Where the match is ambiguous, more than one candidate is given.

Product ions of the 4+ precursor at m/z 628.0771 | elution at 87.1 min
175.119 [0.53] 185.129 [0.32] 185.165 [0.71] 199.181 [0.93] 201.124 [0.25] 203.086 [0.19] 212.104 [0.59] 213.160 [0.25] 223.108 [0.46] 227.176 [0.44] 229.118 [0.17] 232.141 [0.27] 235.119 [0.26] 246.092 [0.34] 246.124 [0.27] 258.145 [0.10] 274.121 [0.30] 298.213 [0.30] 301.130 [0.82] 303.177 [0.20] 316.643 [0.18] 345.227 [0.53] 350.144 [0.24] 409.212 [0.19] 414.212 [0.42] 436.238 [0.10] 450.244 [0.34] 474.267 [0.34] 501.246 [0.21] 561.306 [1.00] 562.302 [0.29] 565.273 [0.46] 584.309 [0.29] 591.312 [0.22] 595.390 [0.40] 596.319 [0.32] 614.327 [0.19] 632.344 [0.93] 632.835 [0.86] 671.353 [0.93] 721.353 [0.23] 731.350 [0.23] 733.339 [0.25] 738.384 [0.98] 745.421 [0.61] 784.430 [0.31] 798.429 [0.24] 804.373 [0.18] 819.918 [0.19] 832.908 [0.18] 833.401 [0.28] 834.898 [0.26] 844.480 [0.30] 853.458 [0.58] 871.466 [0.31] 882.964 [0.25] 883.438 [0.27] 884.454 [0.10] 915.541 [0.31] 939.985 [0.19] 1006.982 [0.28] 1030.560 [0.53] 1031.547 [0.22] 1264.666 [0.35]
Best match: YHLSIGISYPNPHDAVLASELGR (confidence 0.99)
Elemental formula: C113H173N31O34
From protein: ErfK/YbiS/YcfS/YnhG family protein (Pden_4043, A1B9B5)
Location: 93-115
Neutral mass: 2508.279 Da
Annotated peaks: 175.12 = y1, 185.13 = internal LA, 185.17 = internal VL-CO, 201.12 = internal LS, 212.10 = internal PN, 213.16 = internal VL, 232.14 = y2, 235.12 = internal PH, 258.15 = internal SIG, 301.13 = b2, 345.23 = y3, 350.14 = internal PHD, 414.21 = b3, 436.24 = b8++, 474.27 = y4, 501.25 = b4, 561.31 = y5, 584.31 = y11++, 596.32 = b5-H2O, 614.33 = b5, 632.34 = y6, 632.84 = y12++, 671.35 = b6, 738.38 = y14++, 745.42 = y7, 784.43 = b7, 819.92 = y15++, 833.40 = b15++, 844.48 = y8, 853.46 = b8-H2O, 871.47 = b8, 1030.56 = y10, 1264.67 = y12

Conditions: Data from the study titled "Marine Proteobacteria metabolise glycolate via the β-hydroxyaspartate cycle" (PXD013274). Source organism: Paracoccus denitrificans PD1222. The sample: strain: PD1222; material: cells; time: mid-exponential phase; extract: SDS lysate, tryptic peptides (SP3). Proteolytic enzyme: trypsin. Acquired on Q Exactive.